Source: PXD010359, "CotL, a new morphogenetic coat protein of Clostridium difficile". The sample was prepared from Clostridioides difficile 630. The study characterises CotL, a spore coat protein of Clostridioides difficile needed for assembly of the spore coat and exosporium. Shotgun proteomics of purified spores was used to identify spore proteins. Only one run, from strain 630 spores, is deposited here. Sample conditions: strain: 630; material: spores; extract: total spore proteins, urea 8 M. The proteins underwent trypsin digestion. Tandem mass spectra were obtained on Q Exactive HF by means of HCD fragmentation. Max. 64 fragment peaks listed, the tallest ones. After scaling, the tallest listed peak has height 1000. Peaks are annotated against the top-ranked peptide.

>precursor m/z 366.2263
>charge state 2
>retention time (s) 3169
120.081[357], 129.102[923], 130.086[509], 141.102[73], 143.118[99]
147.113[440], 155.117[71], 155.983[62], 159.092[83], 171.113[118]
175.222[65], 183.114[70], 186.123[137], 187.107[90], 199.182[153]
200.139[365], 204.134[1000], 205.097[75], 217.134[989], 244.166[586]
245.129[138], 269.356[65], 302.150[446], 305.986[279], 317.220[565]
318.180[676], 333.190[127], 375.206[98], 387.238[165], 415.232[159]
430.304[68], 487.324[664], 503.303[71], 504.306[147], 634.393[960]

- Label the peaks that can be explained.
  147.113 y1; 204.134 y2; 317.220 y3; 430.304 y4; 487.324 y5; 244.166 y5 2+; 634.393 y6; 245.129 b2; 302.150 b3; 415.232 b4; 129.102 y1-H2O; 130.086 y1-NH3; 186.123 y2-H2O; 187.107 y2-NH3; 217.134 a2; 387.238 a4; 143.118 int GL-CO; 171.113 int GL; 205.097 int FG; 318.180 int FGL; 120.081 imm(F)

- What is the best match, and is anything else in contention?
  1. PFGLIGK (99%)

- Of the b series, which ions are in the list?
  b2, b3 and b4.

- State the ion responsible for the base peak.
  You are looking at y2 at m/z 204.134, which corresponds to the last 2 residues (GK), charge 1+.